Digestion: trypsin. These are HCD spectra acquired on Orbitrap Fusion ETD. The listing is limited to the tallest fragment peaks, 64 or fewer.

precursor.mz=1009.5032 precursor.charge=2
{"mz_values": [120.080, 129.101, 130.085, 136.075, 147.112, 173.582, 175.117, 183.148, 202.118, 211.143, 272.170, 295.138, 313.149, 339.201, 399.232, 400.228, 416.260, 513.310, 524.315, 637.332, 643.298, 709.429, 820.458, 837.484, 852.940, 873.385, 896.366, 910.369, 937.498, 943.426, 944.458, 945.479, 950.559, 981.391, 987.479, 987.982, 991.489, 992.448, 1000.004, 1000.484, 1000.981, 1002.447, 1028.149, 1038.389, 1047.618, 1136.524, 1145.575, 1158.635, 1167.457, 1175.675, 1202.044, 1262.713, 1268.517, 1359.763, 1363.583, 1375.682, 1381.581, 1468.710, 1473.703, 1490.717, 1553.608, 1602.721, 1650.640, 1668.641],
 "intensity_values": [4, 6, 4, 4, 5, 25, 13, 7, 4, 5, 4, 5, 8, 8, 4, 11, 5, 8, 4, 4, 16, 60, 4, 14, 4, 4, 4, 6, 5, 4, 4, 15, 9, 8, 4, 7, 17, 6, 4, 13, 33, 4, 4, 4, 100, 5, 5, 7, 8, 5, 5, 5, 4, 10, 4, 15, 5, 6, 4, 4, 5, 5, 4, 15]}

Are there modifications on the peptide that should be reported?
No, there is none to report.

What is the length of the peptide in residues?
Its length is 17 residues.

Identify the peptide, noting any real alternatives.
{"RLEEDTEETSGLLEQLR": "99%"}

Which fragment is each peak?
  175.117 y1
  399.232 b3
  416.260 y3
  643.298 b5
  873.385 b7
  1000.484 prec-H2O++
  1000.981 prec-NH3++
  1002.447 b8
  1375.682 y12
  1473.703 b13
  1490.717 y13
  1602.721 b14

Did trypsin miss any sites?
Missed cleavage count: 1; located after R1.

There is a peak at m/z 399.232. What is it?
That's b3 at m/z 399.232, in other words the first 3 residues (RLE), charge 1+.